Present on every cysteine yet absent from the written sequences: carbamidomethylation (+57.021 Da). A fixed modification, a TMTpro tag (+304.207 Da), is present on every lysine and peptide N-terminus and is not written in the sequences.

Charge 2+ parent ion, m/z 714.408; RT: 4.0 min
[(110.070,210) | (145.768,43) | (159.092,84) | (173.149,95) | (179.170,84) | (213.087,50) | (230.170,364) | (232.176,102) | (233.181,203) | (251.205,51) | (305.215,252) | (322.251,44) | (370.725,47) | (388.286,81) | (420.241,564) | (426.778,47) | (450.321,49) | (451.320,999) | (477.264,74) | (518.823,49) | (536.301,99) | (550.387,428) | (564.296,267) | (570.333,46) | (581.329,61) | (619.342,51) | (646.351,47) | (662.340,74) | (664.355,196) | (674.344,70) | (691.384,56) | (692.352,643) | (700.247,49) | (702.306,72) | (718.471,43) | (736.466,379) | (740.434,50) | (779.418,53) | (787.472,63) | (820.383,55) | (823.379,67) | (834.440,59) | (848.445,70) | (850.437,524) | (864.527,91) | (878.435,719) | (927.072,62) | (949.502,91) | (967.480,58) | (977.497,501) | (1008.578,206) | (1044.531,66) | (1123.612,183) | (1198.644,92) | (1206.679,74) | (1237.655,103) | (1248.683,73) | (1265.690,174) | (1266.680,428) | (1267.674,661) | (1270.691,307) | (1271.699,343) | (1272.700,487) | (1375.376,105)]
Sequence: N(deam)GSQWVK
Certainty: high
Formula: C52[13C]14H104N12[15N]4O18; Calculated monoisotopic mass: 1426.8066 Da; Matched intensity: 52%; Bond coverage: 6 of 6; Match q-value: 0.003; Taxon: Homo sapiens
Matched peaks: 451.32 = y(1) | 550.39 = y(2) | 736.47 = y(3) | 864.53 = y(4) | 1008.58 = y(6) | 420.24 = b(1) | 477.26 = b(2) | 564.30 = b(3) | 692.35 = b(4) | 878.44 = b(5) | 977.50 = b(6) | 674.34 = b(4)-H2O | 536.30 = a(3) | 664.36 = a(4) | 850.44 = a(5) | 949.50 = a(6) | 159.09 = imm W | 305.22 = intact tag

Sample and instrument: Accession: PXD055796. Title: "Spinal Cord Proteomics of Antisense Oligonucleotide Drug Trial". The biological source of the sample is Homo sapiens. Recorded for this sample: run type: fraction series; material: spinal cord tissue; extract: high-pH reversed-phase peptide fraction; fraction: 86. The digestion used trypsin. Spectra from Orbitrap Astral, fragmentation method HCD.